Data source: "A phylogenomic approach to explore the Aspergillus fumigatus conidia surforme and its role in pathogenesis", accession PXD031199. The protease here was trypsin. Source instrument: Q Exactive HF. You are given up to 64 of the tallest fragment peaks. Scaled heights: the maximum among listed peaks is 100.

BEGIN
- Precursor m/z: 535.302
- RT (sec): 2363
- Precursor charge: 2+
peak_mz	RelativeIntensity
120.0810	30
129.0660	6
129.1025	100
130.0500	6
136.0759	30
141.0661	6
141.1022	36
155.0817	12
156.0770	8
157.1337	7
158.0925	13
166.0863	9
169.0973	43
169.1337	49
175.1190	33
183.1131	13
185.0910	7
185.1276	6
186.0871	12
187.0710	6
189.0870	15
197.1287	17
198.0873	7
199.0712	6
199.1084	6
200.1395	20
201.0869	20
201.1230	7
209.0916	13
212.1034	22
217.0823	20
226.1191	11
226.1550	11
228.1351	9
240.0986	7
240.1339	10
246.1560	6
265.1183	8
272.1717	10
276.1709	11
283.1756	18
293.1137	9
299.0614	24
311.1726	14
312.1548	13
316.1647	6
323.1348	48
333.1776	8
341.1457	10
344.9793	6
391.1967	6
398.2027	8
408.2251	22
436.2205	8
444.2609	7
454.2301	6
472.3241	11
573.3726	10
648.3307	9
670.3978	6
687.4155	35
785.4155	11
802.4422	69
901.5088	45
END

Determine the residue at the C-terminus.
Arginine, symbol R.

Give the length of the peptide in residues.
Its length is 10 residues.

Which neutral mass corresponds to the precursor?
1068.589 Da, obtained as 2 × (m/z − 1.00728).

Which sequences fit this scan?
APVDNTLLAR (confidence 0.99)

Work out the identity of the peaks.
175.1190 y1
246.1560 y2
472.3241 y4
573.3726 y5
687.4155 y6
802.4422 y7
901.5088 y8
169.0973 b2
158.0925 y1-NH3
785.4155 y7-NH3
141.1022 a2
312.1548 int PVD

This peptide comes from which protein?
Glycosidase Rv0584 (Aud_003995, A0A8E0UZF8, Aspergillus udagawae), residues 272 to 281 (other genes whose proteins hold it: 5).

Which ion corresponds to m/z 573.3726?
What appears at m/z 573.3726 is y5, namely the last 5 residues (TLLAR), charge 1+.

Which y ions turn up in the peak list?
y1, y2, y4, y5, y6, y7 and y8.